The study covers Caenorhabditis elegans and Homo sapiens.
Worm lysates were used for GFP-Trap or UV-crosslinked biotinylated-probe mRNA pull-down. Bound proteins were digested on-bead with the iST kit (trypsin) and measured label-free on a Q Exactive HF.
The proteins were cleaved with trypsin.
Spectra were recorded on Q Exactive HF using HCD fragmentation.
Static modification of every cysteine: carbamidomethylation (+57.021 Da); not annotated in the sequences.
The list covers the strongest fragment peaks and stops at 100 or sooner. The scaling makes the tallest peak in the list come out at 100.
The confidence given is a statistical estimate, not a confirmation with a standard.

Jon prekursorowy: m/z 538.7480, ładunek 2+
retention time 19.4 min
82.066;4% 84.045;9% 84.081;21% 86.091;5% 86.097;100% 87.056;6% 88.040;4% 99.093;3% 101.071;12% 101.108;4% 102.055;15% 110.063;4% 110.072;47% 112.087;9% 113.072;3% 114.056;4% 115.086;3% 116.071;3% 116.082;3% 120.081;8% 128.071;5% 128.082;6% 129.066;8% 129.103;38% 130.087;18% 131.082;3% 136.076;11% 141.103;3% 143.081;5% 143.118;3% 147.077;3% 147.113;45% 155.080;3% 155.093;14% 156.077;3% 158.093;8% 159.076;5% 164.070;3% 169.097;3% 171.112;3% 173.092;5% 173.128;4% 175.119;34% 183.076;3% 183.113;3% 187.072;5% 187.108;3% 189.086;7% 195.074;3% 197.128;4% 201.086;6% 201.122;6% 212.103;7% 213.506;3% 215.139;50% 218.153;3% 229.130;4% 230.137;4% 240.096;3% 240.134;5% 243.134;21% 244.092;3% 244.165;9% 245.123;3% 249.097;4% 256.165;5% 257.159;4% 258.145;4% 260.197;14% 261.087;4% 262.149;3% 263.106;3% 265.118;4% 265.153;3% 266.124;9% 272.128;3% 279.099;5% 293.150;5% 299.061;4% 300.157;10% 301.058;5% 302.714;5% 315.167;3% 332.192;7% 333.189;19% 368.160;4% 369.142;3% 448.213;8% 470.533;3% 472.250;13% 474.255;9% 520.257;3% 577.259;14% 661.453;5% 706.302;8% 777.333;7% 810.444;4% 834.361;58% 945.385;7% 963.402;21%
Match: IEGAEEDASR
Chance of being right: 99%
Modified residues: none
Calculated monoisotopic mass: 1075.4782 Da
Mass error: +3.0 ppm
Protein's organism: Caenorhabditis elegans
Residues the ladder does not order: none
Labelled peaks: y1 = 175.119 | y2 = 262.149 | y3 = 333.189 | y4 = 448.213 | y5 = 577.259 | y6 = 706.302 | y7 = 777.333 | y8 = 834.361 | y9 = 963.402 | b2 = 243.134 | b3 = 300.157 | y1-NH3 = 158.093 | y2-NH3 = 245.123 | y9-H2O = 945.385 | a2 = 215.139 | Imm-E-H2O = 84.045 | Imm-L/I = 86.097 | Imm-D = 88.040 | Imm-E = 102.055 | Imm-R-NH3 = 112.087